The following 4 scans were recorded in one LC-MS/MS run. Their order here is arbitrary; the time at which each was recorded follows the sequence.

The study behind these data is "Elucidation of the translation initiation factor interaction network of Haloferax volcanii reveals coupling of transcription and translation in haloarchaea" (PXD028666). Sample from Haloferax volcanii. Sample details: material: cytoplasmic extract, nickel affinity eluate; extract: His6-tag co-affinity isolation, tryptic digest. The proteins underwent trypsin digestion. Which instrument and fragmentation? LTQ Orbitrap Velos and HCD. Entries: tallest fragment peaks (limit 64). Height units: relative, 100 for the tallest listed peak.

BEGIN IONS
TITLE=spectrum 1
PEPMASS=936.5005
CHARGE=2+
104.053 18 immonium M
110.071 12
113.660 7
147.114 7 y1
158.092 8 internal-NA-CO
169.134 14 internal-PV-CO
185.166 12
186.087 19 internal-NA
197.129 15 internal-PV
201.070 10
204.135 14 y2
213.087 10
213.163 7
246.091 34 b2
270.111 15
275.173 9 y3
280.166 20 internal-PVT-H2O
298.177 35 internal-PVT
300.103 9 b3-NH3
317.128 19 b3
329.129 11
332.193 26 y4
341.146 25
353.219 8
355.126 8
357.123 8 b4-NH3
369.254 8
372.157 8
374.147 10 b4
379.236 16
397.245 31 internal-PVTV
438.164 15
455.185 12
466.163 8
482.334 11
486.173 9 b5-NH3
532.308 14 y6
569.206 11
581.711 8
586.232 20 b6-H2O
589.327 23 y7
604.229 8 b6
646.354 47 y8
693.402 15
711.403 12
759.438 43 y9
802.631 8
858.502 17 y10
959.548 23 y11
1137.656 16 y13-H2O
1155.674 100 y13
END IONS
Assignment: MNAGETIPVTVLGGSLGAGK - 99%
Elution time: 101.0 minutes

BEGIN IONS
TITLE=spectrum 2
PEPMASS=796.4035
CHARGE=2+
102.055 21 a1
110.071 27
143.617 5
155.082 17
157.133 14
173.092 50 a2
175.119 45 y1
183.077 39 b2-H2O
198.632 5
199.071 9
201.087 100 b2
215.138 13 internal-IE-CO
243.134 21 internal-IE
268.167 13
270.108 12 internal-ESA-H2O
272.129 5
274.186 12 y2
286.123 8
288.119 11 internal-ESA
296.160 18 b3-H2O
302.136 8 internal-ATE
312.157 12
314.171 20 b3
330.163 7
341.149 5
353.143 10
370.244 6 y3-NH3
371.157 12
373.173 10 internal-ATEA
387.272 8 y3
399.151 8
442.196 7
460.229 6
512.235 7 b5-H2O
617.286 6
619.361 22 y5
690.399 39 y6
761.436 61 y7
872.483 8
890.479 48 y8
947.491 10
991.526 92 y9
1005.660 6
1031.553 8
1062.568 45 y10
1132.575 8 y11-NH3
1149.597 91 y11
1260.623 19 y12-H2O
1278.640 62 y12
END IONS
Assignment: EAIESATEAATMIVR - 99%
Elution time: 88.5 minutes

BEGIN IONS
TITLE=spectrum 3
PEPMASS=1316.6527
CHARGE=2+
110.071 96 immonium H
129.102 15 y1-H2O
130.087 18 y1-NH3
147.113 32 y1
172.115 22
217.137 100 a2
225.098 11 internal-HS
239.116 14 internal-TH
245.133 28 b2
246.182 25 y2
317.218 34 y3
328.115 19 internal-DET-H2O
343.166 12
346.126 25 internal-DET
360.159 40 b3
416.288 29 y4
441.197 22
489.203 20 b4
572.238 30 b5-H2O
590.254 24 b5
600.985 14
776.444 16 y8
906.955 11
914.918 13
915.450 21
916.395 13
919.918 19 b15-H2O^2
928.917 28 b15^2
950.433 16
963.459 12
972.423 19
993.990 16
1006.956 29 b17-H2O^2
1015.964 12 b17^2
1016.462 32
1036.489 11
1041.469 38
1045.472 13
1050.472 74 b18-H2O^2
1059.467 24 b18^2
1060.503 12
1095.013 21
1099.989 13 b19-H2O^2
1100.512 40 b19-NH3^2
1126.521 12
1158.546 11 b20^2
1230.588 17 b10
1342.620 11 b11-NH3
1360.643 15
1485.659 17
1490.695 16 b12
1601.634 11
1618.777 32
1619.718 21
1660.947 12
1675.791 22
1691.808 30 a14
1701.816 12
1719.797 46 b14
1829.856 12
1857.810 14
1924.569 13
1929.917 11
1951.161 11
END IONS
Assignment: MIDETIEEIREMQTHSSSVVAVK - 99%
Elution time: 89.8 minutes

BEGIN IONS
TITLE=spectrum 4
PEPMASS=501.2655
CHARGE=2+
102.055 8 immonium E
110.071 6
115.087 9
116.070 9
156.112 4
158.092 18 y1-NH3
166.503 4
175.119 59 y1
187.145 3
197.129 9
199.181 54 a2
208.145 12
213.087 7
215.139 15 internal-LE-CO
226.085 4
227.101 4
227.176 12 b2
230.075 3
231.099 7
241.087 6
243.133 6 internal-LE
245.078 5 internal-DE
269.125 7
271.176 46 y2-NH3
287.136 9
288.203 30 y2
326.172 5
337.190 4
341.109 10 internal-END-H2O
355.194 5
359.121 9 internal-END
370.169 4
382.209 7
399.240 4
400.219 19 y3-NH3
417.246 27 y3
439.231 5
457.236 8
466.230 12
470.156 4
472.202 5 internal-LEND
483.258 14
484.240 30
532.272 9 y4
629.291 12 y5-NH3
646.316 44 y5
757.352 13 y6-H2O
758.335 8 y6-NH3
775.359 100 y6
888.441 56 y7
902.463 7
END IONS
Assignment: ILENDEIR - 99%
Elution time: 35.8 minutes